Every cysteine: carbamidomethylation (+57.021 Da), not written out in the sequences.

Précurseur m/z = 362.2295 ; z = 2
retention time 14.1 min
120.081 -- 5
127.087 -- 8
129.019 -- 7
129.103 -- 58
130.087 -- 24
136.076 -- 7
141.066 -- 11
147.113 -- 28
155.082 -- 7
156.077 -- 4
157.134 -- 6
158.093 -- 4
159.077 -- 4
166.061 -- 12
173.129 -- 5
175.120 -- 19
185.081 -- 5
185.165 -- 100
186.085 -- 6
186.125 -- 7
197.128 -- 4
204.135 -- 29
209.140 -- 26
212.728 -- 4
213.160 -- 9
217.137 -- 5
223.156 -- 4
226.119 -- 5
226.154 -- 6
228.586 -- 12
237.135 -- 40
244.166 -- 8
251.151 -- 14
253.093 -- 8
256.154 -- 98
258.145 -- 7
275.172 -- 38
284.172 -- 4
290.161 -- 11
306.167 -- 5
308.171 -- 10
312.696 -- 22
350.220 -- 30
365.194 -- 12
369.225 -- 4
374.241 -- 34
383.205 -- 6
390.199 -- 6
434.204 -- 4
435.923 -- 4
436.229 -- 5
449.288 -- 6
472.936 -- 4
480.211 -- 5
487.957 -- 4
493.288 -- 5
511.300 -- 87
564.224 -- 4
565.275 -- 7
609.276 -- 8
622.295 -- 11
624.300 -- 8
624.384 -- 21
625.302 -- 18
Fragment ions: {"185.17": "a2", "256.15": "y5 2+", "511.30": "y5", "129.10": "y1-H2O", "237.14": "internal-HV", "275.17": "y3", "374.24": "y4", "350.22": "b3", "204.14": "y2", "147.11": "y1", "209.14": "internal-HV-CO", "130.09": "y1-NH3", "312.70": "y6 2+", "624.38": "y6", "251.15": "internal-IH", "365.19": "internal-HVAG", "308.17": "internal-HVA", "213.16": "b2", "258.15": "y3-NH3", "186.13": "y2-H2O", "449.29": "b4", "223.16": "internal-IH-CO"}
Best match: VIHVAGK - 0.99
Molecular formula: C33H58N10O8
Monoisotopic mass: 722.4439 Da
Mass error: +0.7 ppm
Protein: Ataxin-10 (ATXN10, Q9UBB4)
Species: Homo sapiens
Precursor neutral mass: 722.444 Da
Order not fixed by the main ion series: none

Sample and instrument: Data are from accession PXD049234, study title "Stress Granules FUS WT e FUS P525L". Sample origin: Homo sapiens. Experimental condition: material: stress granule immunoprecipitate; genotype: FUS P525L; treatment: anti-GFP pull-down (GFP-G3BP1); stress: sodium arsenite 0.5 mM. Enzyme: trypsin. Measured on Orbitrap Exploris 480 (HCD).